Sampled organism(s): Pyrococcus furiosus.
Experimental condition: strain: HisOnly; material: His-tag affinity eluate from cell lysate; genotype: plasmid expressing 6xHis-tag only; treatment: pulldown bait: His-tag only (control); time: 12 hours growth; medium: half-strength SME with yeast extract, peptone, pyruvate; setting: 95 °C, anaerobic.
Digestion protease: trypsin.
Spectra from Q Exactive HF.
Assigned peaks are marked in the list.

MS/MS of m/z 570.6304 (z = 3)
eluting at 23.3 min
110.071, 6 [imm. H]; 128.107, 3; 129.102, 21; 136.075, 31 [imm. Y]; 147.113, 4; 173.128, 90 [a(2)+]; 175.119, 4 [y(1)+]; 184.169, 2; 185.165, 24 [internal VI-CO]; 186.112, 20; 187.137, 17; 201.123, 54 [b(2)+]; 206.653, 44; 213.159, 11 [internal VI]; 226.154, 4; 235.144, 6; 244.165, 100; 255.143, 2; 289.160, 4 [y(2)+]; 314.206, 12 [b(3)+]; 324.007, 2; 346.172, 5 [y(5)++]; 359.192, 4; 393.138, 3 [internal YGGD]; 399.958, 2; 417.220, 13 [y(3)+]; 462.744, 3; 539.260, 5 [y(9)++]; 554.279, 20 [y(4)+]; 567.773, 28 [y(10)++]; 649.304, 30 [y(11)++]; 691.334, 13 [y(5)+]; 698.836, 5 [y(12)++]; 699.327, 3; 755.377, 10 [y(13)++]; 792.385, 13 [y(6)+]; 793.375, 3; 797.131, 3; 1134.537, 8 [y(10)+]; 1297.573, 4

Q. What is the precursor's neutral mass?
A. In daltons, 1708.869, from (m/z − 1.00728) × 3.

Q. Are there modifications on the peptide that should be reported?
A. None.

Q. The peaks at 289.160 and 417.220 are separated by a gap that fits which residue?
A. Peak-to-peak difference 128.060; matches glutamine (Q), residue mass 128.059.

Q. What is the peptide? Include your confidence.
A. TVIVYGGDITHHQNR
Conf.: very high

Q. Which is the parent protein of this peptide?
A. RCK N-terminal domain-containing protein (PF1942, Q8TZP5), residues 194 to 208.

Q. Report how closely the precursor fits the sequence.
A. We calculate m/z 570.6288, so the error is +2.8 ppm.

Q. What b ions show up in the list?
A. b2 and b3.